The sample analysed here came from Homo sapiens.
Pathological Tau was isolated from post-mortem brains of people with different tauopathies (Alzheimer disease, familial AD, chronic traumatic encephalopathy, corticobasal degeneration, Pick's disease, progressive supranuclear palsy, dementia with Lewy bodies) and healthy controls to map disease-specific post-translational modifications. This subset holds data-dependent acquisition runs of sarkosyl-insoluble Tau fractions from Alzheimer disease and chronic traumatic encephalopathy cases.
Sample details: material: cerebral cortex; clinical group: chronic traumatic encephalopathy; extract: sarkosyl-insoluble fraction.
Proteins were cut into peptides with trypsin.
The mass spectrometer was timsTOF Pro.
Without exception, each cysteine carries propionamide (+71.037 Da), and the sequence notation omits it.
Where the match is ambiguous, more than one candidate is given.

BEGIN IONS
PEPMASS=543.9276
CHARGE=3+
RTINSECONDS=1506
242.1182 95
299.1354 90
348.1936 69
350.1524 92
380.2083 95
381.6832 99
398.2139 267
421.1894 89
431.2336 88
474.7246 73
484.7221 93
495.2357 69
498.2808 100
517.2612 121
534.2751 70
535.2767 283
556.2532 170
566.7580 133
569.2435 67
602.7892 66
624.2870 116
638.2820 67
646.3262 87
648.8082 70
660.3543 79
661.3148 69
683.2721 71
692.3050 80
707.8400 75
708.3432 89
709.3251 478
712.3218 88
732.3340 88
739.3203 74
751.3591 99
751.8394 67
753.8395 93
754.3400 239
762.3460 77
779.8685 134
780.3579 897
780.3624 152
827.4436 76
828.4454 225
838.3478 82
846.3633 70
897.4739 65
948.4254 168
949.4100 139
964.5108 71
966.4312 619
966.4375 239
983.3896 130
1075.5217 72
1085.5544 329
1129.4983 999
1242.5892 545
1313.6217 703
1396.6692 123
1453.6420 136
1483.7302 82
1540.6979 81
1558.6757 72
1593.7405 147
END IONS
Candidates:
1) AGSTALYWACHGGHK: 0.99
Chemical formula: C72H104N22O20S
Precursor mass error: +5.6 ppm
Cleavages seen: 11 of 14
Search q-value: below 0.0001
Neutral mass: 1628.761 Da
Annotated peaks:
  299.1354 b4-H2O
  348.1936 int. ALY
  350.1524 int. YW
  380.2083 y4-H2O
  398.2139 y4
  421.1894 int. YWA
  534.2751 int. ALYW
  535.2767 y5
  646.3262 b7-H2O
  648.8082 y11-NH3^2
  692.3050 y6-NH3
  707.8400 y12^2
  708.3432 y12^2 isotope
  709.3251 y6
  751.3591 y13^2
  779.8685 y14^2
  780.3579 y7
  949.4100 y8-NH3
  966.4375 y8
  1129.4983 y9
  1242.5892 y10
  1313.6217 y11
  1396.6692 y12-H2O
  1540.6979 y14-H2O